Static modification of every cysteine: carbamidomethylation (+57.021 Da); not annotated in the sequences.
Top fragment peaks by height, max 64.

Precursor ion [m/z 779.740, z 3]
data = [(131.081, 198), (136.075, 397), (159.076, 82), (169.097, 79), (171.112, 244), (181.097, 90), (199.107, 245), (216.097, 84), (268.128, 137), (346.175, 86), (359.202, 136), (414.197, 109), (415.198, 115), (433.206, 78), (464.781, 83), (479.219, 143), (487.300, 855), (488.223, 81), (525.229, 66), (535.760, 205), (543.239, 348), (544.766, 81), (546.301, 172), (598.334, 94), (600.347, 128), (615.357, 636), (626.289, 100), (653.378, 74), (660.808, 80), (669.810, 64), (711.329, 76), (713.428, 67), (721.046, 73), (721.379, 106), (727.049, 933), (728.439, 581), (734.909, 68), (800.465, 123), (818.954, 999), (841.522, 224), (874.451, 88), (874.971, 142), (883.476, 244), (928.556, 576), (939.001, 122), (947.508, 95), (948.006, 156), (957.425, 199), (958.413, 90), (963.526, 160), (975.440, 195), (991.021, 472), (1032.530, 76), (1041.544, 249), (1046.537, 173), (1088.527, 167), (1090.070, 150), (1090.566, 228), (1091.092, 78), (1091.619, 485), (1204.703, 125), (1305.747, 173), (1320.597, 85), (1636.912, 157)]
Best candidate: SAPTSQEPAYTLYSLIQPSRK
Probability correct: 99%
Competing matches: none close
Formula: C104H165N27O34
Calculated monoisotopic mass: 2336.2012 Da
Explained intensity: 73%
Bonds covered: 15 of 20
Source protein: Natural killer cell receptor 2B4 (CD244, Q9BZW8)
Position in protein: 305-325
Precursor neutral mass: 2336.198 Da
Marked peaks: a2 = 131.08, Imm-Y = 136.08, b2 = 159.08, internal AP = 169.10, internal PT-CO = 171.11, internal PT-H2O = 181.10, internal PT = 199.11, internal SQ = 216.10, internal PTSQ = 414.20, internal PAYT = 433.21, y8++ = 464.78, y4 = 487.30, internal PTSQE = 543.24, y5-NH3 = 598.33, y5 = 615.36, y11++ = 653.38, y19+++ = 727.05, y6 = 728.44, y12++ = 734.91, y14++ = 818.95, y7 = 841.52, y15++ = 883.48, y8 = 928.56, y16++ = 947.51, y16++ 13C = 948.01, y17++ = 991.02, y18-H2O++ = 1032.53, y18++ = 1041.54, y19++ = 1090.07, y19++ 13C = 1090.57, y9 = 1091.62, y10 = 1204.70, y11 = 1305.75, y14 = 1636.91

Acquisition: Taxonomy: Homo sapiens. MS/MS fragmentation: HCD.